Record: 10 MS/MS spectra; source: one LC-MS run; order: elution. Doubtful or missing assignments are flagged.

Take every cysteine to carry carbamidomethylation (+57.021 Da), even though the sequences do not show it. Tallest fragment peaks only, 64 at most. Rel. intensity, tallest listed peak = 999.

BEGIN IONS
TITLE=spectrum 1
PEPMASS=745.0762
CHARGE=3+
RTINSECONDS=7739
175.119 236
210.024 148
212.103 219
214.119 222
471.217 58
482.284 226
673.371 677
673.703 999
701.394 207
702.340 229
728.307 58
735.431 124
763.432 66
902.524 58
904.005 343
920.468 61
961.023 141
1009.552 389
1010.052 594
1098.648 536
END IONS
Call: VNPNGSGISLGHPVGATGAIIATK picked at isotope +2, 60%
Observed mass: 2232.207 Da (M+2 peak)
Ion assignments: 214.119 = b2, 673.371 = y22³⁺, 673.703 = y22³⁺+i, 902.524 = y10, 904.005 = y20²⁺, 961.023 = y21²⁺, 1009.552 = y22²⁺, 1010.052 = y22²⁺+i, 1098.648 = y12

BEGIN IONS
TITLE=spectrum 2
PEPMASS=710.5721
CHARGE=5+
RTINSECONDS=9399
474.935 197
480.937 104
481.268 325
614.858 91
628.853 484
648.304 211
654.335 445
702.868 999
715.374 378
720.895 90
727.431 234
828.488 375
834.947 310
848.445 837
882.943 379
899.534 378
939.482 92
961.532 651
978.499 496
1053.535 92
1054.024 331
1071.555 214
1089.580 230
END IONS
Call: LAKGELHVISAHPSPMLSASDPAFQLSDTIEKR picked at isotope +3, 90%
Modifications: none
Explained intensity: 61%
Cleavages seen: 8 of 32
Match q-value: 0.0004
Protein: Universal stress protein family (PP_2187, Q88KV2)
Location: 165-197
Observed mass: 3547.824 Da (M+3 peak)
Ion assignments: 480.937 = b14³⁺, 481.268 = y8²⁺, 628.853 = b12²⁺, 702.868 = y12²⁺, 720.895 = b14²⁺, 834.947 = b16²⁺, 848.445 = y7, 882.943 = y16²⁺, 939.482 = y17²⁺, 961.532 = y8, 1053.535 = y19²⁺, 1071.555 = b21²⁺, 1089.580 = y9

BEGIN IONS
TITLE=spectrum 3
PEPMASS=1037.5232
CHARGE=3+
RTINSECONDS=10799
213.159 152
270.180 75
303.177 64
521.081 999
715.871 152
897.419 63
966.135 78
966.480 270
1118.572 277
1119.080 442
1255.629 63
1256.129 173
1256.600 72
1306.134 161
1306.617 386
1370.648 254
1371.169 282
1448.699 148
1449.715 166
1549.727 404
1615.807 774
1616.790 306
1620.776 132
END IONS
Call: IVGVETGGCPHTAIREDASMNLAAVEALAR picked at isotope +2, 60%
Observed mass: 3109.548 Da (M+2 peak)
Ion assignments: 213.159 = b2, 270.180 = b3, 966.135 = y28³⁺, 1118.572 = y21²⁺, 1119.080 = y21²⁺+i, 1306.134 = y25²⁺, 1370.648 = y26²⁺, 1448.699 = y28²⁺

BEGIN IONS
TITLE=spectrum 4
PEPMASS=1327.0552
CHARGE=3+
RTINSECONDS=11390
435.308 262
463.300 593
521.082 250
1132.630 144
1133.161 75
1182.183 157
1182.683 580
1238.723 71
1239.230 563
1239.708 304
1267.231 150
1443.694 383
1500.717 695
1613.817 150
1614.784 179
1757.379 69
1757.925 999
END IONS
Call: LVLHPVAEPLISHEKPATLAFVIGPEGGLSEAEVEQAK picked at isotope +3, 60%
Observed mass: 3978.144 Da (M+3 peak)
Ion assignments: 435.308 = a4, 463.300 = b4, 1132.630 = b21²⁺, 1182.183 = b22²⁺, 1182.683 = b22²⁺+i, 1238.723 = b23²⁺, 1239.230 = b23²⁺+i, 1267.231 = b24²⁺, 1443.694 = y14, 1500.717 = y15, 1613.817 = y16

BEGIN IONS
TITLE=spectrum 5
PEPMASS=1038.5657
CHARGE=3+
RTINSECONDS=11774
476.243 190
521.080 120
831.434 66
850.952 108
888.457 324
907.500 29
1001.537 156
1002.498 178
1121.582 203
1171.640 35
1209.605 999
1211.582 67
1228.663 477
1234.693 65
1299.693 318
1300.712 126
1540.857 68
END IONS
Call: QAPVKDQHQIAGTVVGALAGGLLGNQIGGGTGK picked at isotope +1, 65% or QAPVKDQHQIAGTVVGAIAGGLLGNQIGGGTGK picked at isotope +1, 25%
Observed mass: 3112.675 Da (M+1 peak)
Ion assignments, taking the likeliest candidate: 476.243 = y6, 831.434 = y9, 850.952 = b17²⁺, 888.457 = y10, 907.500 = b18²⁺, 1001.537 = y11, 1171.640 = y13, 1228.663 = y14, 1299.693 = y15, 1540.857 = y18

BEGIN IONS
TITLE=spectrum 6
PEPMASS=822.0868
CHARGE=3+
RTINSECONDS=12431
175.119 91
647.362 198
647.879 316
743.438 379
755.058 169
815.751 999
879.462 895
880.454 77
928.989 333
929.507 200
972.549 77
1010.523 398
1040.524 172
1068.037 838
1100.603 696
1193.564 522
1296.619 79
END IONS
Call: EAKDYVSEVDRAAEQSIVNALR picked at isotope +1, 90%
Modifications: none
Explained intensity: 69%
Cleavages seen: 7 of 21
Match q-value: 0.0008
Protein: Inositol-1-monophosphatase (suhB, Q88PL2)
Location: 35-56
Observed mass: 2463.239 Da (M+1 peak)
Ion assignments: 175.119 = y1, 755.058 = y20³⁺, 815.751 = precursor-H2O³⁺, 879.462 = y16²⁺, 928.989 = y17²⁺, 1010.523 = y18²⁺, 1068.037 = y19²⁺, 1100.603 = y10

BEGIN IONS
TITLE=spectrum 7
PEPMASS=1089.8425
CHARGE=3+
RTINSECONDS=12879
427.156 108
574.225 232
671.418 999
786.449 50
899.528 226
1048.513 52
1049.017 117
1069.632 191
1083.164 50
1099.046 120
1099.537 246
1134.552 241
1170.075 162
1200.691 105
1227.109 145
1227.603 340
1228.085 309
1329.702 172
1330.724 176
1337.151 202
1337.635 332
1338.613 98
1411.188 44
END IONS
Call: QGSGNYGYNAASGEYGDMIEMGILDPAKVTR picked at isotope +3, 50% or NGSGNYGYNAATGEYGDMIEMGILDPAKVTR picked at isotope +3, 5%
Observed mass: 3266.506 Da (M+3 peak)
Ion assignments, taking the likeliest candidate: 427.156 = b5-NH3, 671.418 = y6, 786.449 = y7, 899.528 = y8, 1069.632 = y10, 1083.164 = precursor-NH3³⁺, 1200.691 = y11, 1329.702 = y12, 1411.188 = y26²⁺

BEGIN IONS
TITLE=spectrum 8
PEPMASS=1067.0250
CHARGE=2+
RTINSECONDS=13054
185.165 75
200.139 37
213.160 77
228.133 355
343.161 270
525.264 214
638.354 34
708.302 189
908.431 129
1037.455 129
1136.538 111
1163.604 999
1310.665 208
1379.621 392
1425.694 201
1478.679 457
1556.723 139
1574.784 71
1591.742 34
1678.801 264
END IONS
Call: VIFSEMDFPSAYVETIQR picked at isotope +1, 90%
Modifications: none
Explained intensity: 44%
Cleavages seen: 5 of 17
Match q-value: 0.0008
Protein: High-affinity zinc uptake system protein ZnuA (PP_3801, Q88GC3)
Location: 241-258
Observed mass: 2132.035 Da (M+1 peak)
Ion assignments: 185.165 = a2, 213.160 = b2, 525.264 = y9-NH3²⁺, 1163.604 = y10, 1310.665 = y11, 1425.694 = y12, 1556.723 = y13

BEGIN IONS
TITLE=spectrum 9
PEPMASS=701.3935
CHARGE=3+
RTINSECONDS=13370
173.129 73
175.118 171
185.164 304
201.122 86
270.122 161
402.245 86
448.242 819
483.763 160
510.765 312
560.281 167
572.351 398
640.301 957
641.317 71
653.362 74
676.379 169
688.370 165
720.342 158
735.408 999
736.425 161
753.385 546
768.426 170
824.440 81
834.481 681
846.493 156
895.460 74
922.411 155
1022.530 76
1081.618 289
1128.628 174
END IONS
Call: HILFAAGNAASTLVYGLGLGR picked at isotope +1, 90%
Modifications: none
Explained intensity: 43%
Cleavages seen: 8 of 20
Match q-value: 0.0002
Protein: Acyl-coenzyme A dehydrogenase (fadE, Q88LN6)
Location: 549-569
Observed mass: 2101.159 Da (M+1 peak)
Ion assignments: 175.118 = y1, 402.245 = y4, 448.242 = b9²⁺, 483.763 = b10²⁺, 572.351 = y6, 735.408 = y7, 824.440 = b8, 834.481 = y8

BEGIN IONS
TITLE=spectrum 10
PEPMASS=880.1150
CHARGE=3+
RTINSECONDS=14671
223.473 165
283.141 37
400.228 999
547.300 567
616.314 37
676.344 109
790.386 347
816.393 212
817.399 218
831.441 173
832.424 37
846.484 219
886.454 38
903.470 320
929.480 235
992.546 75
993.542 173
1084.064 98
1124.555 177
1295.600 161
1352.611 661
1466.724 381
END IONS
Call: ATQM[+15.9949]ALDAIQILGGN[+0.9840]GYINEFPAGR picked at isotope +1, 85%
Modifications: oxidation on M4 and deamidation on N15
Explained intensity: 60%
Cleavages seen: 7 of 24
Observed mass: 2637.323 Da (M+1 peak)
Ion assignments: 283.141 = b3-H2O, 400.228 = y4, 547.300 = y5, 676.344 = y6, 790.386 = y7, 886.454 = y8-NH3, 903.470 = y8, 1295.600 = y12, 1352.611 = y13

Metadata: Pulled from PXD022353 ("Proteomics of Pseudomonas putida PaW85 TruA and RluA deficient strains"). Sample species: Pseudomonas putida KT2440. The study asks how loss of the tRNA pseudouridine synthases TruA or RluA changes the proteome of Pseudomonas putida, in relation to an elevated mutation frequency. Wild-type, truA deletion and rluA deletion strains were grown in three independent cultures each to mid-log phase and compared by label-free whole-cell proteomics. The sample: strain: PaW85 (KT2440 isogenic); material: whole cells; genotype: rluA deletion; medium: M9 glucose + casamino acids; time: mid-log phase. Protease used: trypsin. Instrument | LTQ Orbitrap XL.